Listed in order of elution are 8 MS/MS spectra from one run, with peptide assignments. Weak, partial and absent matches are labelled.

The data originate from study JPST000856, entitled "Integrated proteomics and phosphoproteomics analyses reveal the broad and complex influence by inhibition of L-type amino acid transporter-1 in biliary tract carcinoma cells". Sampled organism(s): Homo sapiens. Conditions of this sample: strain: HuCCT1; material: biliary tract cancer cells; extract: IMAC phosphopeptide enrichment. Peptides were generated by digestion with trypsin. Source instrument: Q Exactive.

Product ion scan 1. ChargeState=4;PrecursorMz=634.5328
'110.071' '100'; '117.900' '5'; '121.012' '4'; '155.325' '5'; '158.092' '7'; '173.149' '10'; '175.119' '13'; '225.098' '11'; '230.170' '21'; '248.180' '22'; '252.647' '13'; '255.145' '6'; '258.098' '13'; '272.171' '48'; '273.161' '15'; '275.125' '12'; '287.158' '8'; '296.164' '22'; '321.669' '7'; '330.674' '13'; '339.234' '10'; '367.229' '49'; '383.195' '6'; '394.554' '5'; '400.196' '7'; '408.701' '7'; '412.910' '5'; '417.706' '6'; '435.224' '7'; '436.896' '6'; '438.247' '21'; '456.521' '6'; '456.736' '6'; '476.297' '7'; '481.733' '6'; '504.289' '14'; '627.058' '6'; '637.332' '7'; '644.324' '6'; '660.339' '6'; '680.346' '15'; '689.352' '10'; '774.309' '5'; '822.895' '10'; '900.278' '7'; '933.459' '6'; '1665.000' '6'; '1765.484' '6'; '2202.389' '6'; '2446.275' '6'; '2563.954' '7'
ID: (+229.16)-HHSS(+79.97)SSQSGSSIQRHSPS(+79.97)PR (confidence 40%); alternatively (+229.16)-HHSSSS(+79.97)QSGSSIQRHSPS(+79.97)PR (confidence 30%); alternatively (+229.16)-HHS(+79.97)SSSQSGSSIQRHSPS(+79.97)PR (confidence 5%)
Measured neutral mass: 2534.102 Da
Annotation, taking the likeliest candidate: 110.071 [Imm-H] | 158.092 [y1-NH3] | 175.119 [y1] | 225.098 [int(HS)] | 230.170 [tag ion] | 252.647 [b2^2] | 255.145 [y2-NH3] | 272.171 [y2] | 287.158 [b3-H2O^2] | 296.164 [b3^2] | 330.674 [b4-H3PO4^2] | 339.234 [a1] | 367.229 [b1] | 417.706 [b6-H3PO4^2] | 438.247 [y4-H3PO4] | 476.297 [a2] | 481.733 [b7-H3PO4^2] | 504.289 [b2] | 660.339 [b4-H3PO4] | 689.352 [y13-H3PO4^2]

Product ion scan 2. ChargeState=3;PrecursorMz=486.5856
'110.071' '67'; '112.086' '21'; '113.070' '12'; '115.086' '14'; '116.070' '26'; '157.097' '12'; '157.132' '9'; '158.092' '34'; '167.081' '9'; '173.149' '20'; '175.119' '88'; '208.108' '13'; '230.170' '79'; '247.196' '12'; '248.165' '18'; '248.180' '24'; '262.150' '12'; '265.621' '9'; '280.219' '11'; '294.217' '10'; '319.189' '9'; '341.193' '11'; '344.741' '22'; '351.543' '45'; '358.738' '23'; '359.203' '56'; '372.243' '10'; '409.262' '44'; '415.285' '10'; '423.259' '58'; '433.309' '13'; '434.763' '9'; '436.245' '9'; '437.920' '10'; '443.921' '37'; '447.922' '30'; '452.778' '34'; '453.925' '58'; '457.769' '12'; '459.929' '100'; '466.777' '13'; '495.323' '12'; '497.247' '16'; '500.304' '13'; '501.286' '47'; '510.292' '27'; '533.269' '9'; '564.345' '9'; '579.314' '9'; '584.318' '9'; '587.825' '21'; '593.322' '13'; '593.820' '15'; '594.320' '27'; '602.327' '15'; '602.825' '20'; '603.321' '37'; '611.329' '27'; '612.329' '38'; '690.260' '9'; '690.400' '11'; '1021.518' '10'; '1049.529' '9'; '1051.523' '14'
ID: (+229.16)-K(+229.16)EESS(+79.97)PSR (confidence 85%); alternatively (+229.16)-K(+229.16)EES(+79.97)SPSR (confidence 10%)
Formula: C52[13C]8H103N14[15N]2O23P
Mass error: +1.4 ppm
Share of listed intensity explained: 34%
Backbone bonds with an ion: 7 of 7
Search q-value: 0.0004
Organism: Homo sapiens
Measured neutral mass: 1456.735 Da
Annotation, taking the likeliest candidate: 112.086 [Imm-R-NH3] | 158.092 [y1-NH3] | 175.119 [y1] | 230.170 [tag ion] | 262.150 [y2] | 294.217 [b1^2] | 341.193 [y3-H2O] | 358.738 [b2^2] | 359.203 [y3] | 423.259 [b3^2] | 453.925 [parent-H3PO4^3] | 457.769 [b4-H2O^2] | 466.777 [b4^2] | 501.286 [b5-H3PO4^2]

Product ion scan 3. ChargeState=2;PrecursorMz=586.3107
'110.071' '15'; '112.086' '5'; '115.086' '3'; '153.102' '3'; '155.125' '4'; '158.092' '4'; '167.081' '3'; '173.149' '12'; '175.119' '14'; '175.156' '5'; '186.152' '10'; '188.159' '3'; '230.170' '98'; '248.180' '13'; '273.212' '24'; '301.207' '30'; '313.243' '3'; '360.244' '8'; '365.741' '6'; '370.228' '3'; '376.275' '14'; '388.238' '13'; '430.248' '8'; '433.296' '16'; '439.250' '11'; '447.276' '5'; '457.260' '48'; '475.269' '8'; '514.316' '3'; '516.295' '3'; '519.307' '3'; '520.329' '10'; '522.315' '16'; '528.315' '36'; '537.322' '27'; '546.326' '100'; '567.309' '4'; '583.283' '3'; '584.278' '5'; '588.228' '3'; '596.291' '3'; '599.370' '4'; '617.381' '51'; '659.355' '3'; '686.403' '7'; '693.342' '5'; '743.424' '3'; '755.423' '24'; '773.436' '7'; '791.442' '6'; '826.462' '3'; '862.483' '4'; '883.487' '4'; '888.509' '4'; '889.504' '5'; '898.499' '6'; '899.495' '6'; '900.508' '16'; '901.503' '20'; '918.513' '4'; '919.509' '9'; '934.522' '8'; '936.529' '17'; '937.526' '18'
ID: (+229.16)-ASS(+79.97)PSGK(+229.16) (confidence 99%)
Formula: C41[13C]8H85N10[15N]2O18P
Mass error: +1.4 ppm
Share of listed intensity explained: 43%
Backbone bonds with an ion: 6 of 6
Organism: Homo sapiens
Measured neutral mass: 1170.607 Da
Annotation: 230.170 [tag ion] | 273.212 [a1] | 301.207 [b1] | 360.244 [a2] | 370.228 [b2-H2O] | 376.275 [y1] | 388.238 [b2] | 433.296 [y2] | 457.260 [b3-H3PO4] | 520.329 [y3] | 537.322 [parent-H3PO4^2] | 599.370 [y4-H2O] | 617.381 [y4] | 686.403 [y5-H3PO4] | 773.436 [y6-H3PO4]

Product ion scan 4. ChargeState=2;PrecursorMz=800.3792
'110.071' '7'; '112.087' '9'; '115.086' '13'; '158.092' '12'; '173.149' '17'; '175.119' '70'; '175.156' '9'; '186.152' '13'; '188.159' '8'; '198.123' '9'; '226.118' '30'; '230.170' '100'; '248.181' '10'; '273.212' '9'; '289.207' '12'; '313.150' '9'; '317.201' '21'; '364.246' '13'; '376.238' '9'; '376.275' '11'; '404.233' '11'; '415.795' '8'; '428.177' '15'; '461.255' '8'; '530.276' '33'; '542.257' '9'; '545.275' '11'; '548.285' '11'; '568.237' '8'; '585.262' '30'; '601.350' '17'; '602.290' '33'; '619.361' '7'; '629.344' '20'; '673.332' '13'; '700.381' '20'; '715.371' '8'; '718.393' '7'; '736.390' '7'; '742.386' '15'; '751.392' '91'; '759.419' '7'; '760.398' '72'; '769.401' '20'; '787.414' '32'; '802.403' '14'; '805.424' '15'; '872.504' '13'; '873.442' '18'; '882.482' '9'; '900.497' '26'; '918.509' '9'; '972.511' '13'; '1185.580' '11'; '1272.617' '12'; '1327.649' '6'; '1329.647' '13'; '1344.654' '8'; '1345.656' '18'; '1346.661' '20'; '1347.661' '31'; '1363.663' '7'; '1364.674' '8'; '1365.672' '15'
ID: (+229.16)-SSGS(+79.97)VASLPQSDR (confidence 99%)
Formula: C59[13C]4H108N18[15N]O27P
Mass error: -4.1 ppm
Share of listed intensity explained: 57%
Backbone bonds with an ion: 9 of 12
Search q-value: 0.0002
Organism: Homo sapiens
Measured neutral mass: 1598.744 Da
Annotation: 112.087 [Imm-R-NH3] | 158.092 [y1-NH3] | 175.119 [y1] | 198.123 [int(PQ-CO)] | 226.118 [int(PQ)] | 230.170 [tag ion] | 289.207 [a1] | 313.150 [int(PQS)] | 317.201 [b1] | 376.238 [a2] | 404.233 [b2] | 428.177 [int(PQSD)] | 461.255 [b3] | 530.276 [b4-H3PO4] | 585.262 [y5-NH3] | 602.290 [y5] | 629.344 [b5-H3PO4] | 700.381 [b6-H3PO4] | 715.371 [y6] | 751.392 [parent-H3PO4^2] | 787.414 [b7-H3PO4] | 802.403 [y7] | 873.442 [y8] | 900.497 [b8-H3PO4] | 972.511 [y9] | 1185.580 [y12-H3PO4]

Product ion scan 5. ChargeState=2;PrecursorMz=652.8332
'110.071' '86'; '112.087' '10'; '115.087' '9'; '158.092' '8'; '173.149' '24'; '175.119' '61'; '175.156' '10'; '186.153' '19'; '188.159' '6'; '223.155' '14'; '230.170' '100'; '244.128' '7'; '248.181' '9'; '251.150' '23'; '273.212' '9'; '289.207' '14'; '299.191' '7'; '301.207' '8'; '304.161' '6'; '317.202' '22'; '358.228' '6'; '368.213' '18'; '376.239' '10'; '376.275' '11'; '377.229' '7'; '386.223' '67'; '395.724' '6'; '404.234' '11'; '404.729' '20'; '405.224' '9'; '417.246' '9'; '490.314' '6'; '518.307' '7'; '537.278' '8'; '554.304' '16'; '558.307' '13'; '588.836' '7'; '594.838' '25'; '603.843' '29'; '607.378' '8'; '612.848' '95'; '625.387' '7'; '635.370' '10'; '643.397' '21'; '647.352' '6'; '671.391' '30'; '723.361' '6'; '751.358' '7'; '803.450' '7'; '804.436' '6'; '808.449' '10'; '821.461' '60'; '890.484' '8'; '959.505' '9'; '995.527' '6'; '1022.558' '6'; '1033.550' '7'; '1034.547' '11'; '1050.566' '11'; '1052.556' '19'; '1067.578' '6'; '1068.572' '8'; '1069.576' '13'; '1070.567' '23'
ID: (+229.16)-SS(+79.97)PGIHLER (confidence 99%)
Formula: C50[13C]4H91N15[15N]O19P
Mass error: +2.3 ppm
Share of listed intensity explained: 49%
Backbone bonds with an ion: 6 of 8
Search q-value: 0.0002
Organism: Homo sapiens
Measured neutral mass: 1303.652 Da
Annotation: 110.071 [Imm-H] | 112.087 [Imm-R-NH3] | 158.092 [y1-NH3] | 175.119 [y1] | 230.170 [tag ion] | 289.207 [a1] | 304.161 [y2] | 317.202 [b1] | 386.223 [b2-H3PO4] | 395.724 [b6-H3PO4^2] | 405.224 [int(PGIH)] | 417.246 [y3] | 518.307 [int(PGIHL)] | 537.278 [y4-NH3] | 554.304 [y4] | 603.843 [parent-H3PO4^2] | 647.352 [int(PGIHLE)] | 723.361 [a5] | 751.358 [b5] | 803.450 [y7-H2O] | 804.436 [y7-NH3] | 821.461 [y7] | 890.484 [y8-H3PO4]

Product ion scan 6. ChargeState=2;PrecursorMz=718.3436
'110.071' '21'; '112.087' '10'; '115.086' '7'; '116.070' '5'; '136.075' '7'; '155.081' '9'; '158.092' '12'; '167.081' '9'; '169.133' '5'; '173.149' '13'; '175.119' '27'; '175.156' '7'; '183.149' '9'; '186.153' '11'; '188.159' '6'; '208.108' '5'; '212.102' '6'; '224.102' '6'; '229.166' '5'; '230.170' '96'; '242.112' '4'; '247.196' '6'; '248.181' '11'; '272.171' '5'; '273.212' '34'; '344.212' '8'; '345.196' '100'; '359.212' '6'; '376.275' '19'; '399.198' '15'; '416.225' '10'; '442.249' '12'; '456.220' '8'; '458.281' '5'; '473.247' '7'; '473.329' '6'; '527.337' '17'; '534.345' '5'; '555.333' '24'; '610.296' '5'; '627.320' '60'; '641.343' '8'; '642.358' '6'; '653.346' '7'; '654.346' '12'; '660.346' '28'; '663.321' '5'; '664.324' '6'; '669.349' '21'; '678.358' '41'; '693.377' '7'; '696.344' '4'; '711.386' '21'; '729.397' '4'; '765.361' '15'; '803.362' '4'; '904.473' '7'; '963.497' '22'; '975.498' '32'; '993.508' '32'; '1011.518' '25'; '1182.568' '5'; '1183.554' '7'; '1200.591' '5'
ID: (+229.16)-DPLSS(+79.97)PGGPGSR (confidence 98%)
Formula: C54[13C]4H96N16[15N]O23P
Mass error: +1.3 ppm
Share of listed intensity explained: 52%
Backbone bonds with an ion: 8 of 11
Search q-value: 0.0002
Organism: Homo sapiens
Measured neutral mass: 1434.673 Da
Annotation: 112.087 [Imm-R-NH3] | 158.092 [y1-NH3] | 175.119 [y1] | 212.102 [int(PGG)] | 224.102 [int(PGS-H2O)] | 230.170 [tag ion] | 242.112 [int(PGS)] | 345.196 [b1] | 399.198 [y4-NH3] | 416.225 [y4] | 442.249 [b2] | 456.220 [y5-NH3] | 473.247 [y5] | 527.337 [a3] | 555.333 [b3] | 610.296 [y7-NH3] | 627.320 [y7] | 642.358 [b4] | 669.349 [parent-H3PO4^2] | 696.344 [y8-H3PO4] | 711.386 [b5-H3PO4] | 993.508 [y11-H3PO4]

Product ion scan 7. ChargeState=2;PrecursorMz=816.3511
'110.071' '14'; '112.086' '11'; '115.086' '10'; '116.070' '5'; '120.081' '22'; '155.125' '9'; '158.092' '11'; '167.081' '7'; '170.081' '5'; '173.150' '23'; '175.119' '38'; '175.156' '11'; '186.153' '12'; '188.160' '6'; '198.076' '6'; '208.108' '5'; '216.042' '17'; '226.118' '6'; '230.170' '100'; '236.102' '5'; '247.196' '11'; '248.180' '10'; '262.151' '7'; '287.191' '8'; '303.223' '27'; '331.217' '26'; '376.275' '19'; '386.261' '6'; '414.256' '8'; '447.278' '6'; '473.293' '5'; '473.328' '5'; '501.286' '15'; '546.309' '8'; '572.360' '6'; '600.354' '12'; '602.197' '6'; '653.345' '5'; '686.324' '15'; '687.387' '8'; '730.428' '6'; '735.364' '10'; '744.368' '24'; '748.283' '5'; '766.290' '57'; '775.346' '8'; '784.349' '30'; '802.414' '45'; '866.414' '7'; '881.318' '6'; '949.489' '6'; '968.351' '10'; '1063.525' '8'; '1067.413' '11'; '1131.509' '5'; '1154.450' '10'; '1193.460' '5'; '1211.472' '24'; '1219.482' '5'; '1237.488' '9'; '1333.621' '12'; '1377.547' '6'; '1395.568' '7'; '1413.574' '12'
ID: (+229.16)-TM(+15.99)SVSDFNY(+79.97)SR (confidence 99%)
Formula: C63[13C]4H104N16[15N]O26PS
Mass error: -1.5 ppm
Share of listed intensity explained: 58%
Backbone bonds with an ion: 8 of 10
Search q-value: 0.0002
Organism: Homo sapiens
Measured neutral mass: 1630.688 Da
Annotation: 112.086 [Imm-R-NH3] | 120.081 [Imm-F] | 158.092 [y1-NH3] | 175.119 [y1] | 216.042 [Imm-Y(ph)] | 230.170 [tag ion] | 262.151 [y2] | 303.223 [a1] | 331.217 [b1] | 414.256 [b2-CH4SO] | 501.286 [b3-CH4SO] | 600.354 [b4-CH4SO] | 602.197 [y4-NH3] | 687.387 [b5-CH4SO] | 748.283 [y5-H2O] | 766.290 [y5] | 784.349 [parent-CH4SO^2] | 802.414 [b6-CH4SO] | 866.414 [b6] | 881.318 [y6] | 968.351 [y7] | 1063.525 [b8-CH4SO] | 1067.413 [y8] | 1154.450 [y9] | 1237.488 [y10-CH4SO]

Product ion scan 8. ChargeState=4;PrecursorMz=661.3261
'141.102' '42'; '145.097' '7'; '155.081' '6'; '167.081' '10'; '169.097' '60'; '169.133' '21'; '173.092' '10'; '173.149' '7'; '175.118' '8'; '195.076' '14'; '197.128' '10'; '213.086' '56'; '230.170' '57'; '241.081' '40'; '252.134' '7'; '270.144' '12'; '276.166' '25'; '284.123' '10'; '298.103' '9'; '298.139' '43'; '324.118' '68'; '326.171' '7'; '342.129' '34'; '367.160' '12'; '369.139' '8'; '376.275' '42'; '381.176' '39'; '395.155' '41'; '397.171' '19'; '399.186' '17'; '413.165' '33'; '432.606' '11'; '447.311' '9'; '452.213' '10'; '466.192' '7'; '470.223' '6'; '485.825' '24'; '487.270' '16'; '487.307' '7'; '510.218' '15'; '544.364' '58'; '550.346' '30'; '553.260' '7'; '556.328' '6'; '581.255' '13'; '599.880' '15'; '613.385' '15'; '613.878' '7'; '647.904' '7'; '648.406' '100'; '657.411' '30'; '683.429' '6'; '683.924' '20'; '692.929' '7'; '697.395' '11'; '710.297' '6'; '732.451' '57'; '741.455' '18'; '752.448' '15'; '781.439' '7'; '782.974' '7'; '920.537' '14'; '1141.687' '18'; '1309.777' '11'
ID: (+42.01)-S(+79.97)ETAPAETATPAPVEK(+229.16)S(+79.97)PAK(+229.16) (confidence 70%); alternatively (+42.01)-SET(+79.97)APAETATPAPVEK(+229.16)S(+79.97)PAK(+229.16) (confidence 25%)
Organism: Homo sapiens
Measured neutral mass: 2641.275 Da
Annotation, taking the likeliest candidate: 230.170 [tag ion] | 241.081 [b2-H3PO4] | 252.134 [int(TAP-H2O)] | 270.144 [int(TAP)] | 298.139 [int(PAE)] | 326.171 [int(PVE)] | 342.129 [b3-H3PO4] | 376.275 [y1] | 399.186 [int(ETAP)] | 413.165 [b4-H3PO4] | 447.311 [y2] | 470.223 [int(PAETA)] | 485.825 [y5-H3PO4^2] | 510.218 [b5-H3PO4] | 544.364 [y3] | 550.346 [y6-H3PO4^2] | 581.255 [b6-H3PO4] | 599.880 [y7-H3PO4^2] | 613.385 [y4-H3PO4] | 648.406 [y8-H3PO4^2] | 683.429 [int(PVEK(+229.16))] | 683.924 [y9-H3PO4^2] | 697.395 [y8^2] | 710.297 [b7-H3PO4] | 732.451 [y10-H3PO4^2] | 781.439 [y10^2] | 782.974 [y11-H3PO4^2]